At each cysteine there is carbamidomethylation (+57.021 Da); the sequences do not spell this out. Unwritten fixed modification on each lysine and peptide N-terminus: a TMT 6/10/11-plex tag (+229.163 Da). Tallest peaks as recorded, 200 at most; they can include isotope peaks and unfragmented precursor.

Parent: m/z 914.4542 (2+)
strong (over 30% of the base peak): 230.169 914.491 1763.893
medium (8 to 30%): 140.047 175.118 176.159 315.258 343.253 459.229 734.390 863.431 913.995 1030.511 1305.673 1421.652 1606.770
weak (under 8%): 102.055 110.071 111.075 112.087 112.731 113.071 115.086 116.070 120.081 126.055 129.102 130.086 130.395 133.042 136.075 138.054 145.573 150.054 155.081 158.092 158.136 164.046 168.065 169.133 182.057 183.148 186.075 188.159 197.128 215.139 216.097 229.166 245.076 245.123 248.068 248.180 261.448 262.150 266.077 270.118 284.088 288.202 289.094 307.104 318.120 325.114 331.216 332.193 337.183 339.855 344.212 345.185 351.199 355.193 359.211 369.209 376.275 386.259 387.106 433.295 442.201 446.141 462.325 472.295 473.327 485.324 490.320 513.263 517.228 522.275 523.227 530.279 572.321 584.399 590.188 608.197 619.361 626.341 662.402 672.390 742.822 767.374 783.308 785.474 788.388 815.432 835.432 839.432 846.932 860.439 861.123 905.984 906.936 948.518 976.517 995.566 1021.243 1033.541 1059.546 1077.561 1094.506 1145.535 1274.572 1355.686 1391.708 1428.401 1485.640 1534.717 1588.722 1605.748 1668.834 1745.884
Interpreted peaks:
y1 +R: 175.118
y2 +S: 262.150
y4 +NM(+15.99): 523.227
y9: 1094.506
y12 +FED: 1485.640
b1 +L: 343.253
b2 +F: 490.320
b3 +E: 619.361
b4 +D: 734.390
b5 +E: 863.431
b6 +I: 976.517
b7 +T: 1077.561
b9 +LD: 1305.673
y1-NH3: 158.092
y2-NH3: 245.123
y3-CH4SO: 345.185
y4-CH4SO: 459.229
y7-CH4SO: 788.388
y9-CH4SO: 1030.511
y10-CH4SO: 1145.535
y11-CH4SO: 1274.572
y12-CH4SO: 1421.652
b7-H2O: 1059.546
a1: 315.258
a2: 462.325
a5: 835.432
a6: 948.518
E immonium: 102.055
R-NH3 immonium: 112.087
F immonium: 120.081
tag ion: 230.169
Possible identities:
* LFEDEITLDNM(+15.99)SR, probability 99%
PTMs: oxidation on M11
Chemical formula: C75[13C]4H127N18[15N]O28S
Monoisotopic mass: 1826.8923 Da
Error: +0.8 ppm
Bonds covered: 10 of 12
Observed mass: 1826.894 Da

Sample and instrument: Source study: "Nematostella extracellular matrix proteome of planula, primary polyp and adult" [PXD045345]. The specimen is from Nematostella vectensis. The sample: material: decellularized mesoglea (extracellular matrix). The enzyme used for digestion was trypsin. Instrument used: Q Exactive.